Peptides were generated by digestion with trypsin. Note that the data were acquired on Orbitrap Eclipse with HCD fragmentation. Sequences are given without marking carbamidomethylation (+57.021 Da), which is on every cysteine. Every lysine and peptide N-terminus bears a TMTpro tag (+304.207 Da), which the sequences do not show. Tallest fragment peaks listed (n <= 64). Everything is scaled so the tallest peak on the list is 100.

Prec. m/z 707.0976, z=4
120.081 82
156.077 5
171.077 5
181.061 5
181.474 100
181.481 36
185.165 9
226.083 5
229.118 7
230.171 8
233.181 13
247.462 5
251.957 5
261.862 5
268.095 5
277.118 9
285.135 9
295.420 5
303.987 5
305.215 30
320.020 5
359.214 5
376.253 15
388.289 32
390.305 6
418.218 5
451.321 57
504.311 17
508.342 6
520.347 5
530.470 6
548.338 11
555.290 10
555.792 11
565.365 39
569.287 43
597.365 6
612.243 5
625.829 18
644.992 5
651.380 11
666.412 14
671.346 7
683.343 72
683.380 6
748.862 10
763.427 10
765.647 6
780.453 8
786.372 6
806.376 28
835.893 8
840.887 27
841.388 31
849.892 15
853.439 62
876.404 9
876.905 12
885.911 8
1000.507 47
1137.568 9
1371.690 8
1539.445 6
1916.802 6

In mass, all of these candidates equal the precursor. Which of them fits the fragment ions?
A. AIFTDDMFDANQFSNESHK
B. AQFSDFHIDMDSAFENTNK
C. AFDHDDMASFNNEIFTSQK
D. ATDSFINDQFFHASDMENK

Select B (AQFSDFHIDMDSAFENTNK). Matched b and y ions: 2 for A, 16 for B, 3 for C and 3 for D.

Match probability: 99%
Fragment assignments: 451.321 (y1) | 565.365 (y2) | 666.412 (y3) | 780.453 (y4) | 376.253 (b1) | 504.311 (b2) | 651.380 (b3) | 853.439 (b5) | 1000.507 (b6) | 1137.568 (b7) | 569.287 (b7++) | 625.829 (b8++) | 683.343 (b9++) | 748.862 (b10++) | 806.376 (b11++) | 849.892 (b12++) | 548.338 (y2-NH3) | 763.427 (y4-NH3) | 555.792 (y7-NH3++) | 840.887 (b12-H2O++) | 841.388 (b12-NH3++) | 876.404 (b13-H2O++) | 876.905 (b13-NH3++) | 229.118 (internal ID) | 277.118 (internal FE) | 285.135 (internal FH) | 120.081 (imm(F)) | 305.215 (tag ion)